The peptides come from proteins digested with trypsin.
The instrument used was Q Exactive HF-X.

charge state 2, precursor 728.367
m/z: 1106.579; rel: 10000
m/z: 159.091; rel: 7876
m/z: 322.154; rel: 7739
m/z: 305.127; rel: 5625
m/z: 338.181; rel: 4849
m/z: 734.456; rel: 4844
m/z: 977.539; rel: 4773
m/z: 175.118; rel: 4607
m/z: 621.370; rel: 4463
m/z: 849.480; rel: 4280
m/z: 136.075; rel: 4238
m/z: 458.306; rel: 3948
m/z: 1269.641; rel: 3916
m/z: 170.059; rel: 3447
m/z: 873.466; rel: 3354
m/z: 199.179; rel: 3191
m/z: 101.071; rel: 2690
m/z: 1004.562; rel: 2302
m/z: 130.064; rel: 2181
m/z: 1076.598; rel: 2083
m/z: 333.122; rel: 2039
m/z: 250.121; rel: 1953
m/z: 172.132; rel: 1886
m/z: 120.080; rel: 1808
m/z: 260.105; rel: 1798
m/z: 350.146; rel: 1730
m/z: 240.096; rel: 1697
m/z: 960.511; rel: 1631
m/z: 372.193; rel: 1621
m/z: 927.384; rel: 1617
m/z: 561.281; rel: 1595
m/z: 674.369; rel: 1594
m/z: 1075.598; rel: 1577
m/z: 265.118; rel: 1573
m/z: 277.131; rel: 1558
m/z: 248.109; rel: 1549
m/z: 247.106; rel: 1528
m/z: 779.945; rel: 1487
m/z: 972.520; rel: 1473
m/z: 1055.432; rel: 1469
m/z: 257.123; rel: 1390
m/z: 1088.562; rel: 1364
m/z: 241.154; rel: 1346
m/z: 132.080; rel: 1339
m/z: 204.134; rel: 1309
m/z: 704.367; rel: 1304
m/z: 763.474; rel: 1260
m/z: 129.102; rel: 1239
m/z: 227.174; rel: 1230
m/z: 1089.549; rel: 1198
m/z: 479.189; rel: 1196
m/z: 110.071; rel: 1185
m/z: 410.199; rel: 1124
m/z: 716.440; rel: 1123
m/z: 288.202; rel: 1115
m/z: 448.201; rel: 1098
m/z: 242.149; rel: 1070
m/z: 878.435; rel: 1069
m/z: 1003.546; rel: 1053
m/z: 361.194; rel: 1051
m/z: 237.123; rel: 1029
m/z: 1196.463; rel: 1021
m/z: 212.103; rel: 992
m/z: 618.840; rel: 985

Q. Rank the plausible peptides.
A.
1. WYEQDLYGIIR (99%)

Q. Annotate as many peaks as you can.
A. 101.07 -> imm. Q, 136.08 -> imm. Y, 159.09 -> imm. W, 175.12 -> y1, 199.18 -> int. II-CO, 227.17 -> int. II, 288.20 -> y2, 322.15 -> a2, 350.15 -> b2, 458.31 -> y4, 479.19 -> b3, 621.37 -> y5, 734.46 -> y6, 849.48 -> y7, 960.51 -> y8-NH3, 977.54 -> y8, 1055.43 -> b8, 1088.56 -> y9-H2O, 1089.55 -> y9-NH3, 1106.58 -> y9, 1269.64 -> y10

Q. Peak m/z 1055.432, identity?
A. Ion b8 is the peak at m/z 1055.432: the first 8 residues (WYEQDLYG), charge 1+.

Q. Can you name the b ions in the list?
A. b2, b3 and b8.